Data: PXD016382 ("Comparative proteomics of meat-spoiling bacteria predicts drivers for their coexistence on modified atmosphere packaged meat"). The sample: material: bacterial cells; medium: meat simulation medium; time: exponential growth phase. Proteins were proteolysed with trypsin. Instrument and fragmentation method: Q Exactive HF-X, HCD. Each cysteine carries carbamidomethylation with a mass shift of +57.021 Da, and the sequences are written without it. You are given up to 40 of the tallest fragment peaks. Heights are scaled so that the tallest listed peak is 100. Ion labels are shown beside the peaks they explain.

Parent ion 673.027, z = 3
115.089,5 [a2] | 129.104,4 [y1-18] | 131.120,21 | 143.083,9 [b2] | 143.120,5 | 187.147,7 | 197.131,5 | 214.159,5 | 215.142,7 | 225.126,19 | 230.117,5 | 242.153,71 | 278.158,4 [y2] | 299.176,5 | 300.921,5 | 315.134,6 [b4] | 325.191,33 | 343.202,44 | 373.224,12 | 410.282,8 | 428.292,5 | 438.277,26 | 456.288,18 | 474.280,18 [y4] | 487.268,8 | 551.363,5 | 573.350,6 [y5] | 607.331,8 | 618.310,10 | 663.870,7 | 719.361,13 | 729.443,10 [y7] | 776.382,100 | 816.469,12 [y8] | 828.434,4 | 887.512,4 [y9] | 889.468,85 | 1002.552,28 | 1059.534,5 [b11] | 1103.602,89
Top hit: AAGDPIKGYEGAASGVVPVMK 90%
Chemical formula: C89H145N23O28S
Monoisotopic mass: 2016.0350 Da
Explained intensity: 11%
Bond coverage: 9 of 20
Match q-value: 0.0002
Observed mass: 2016.059 Da
Order not fixed by the main ion series: G3-D4, P5-G11, G15-V16, P18-V19, M20-K21
Likely also present: IQTIIGTMNPTR/2 at m/z 672.88, with 242.153: b2, 343.202: b3, 373.224: y3, 456.288: b4, 487.268: y4, 618.310: y5, 719.361: y6, 776.382: y7, 889.468: y8, 1002.552: y9, 1103.602: y10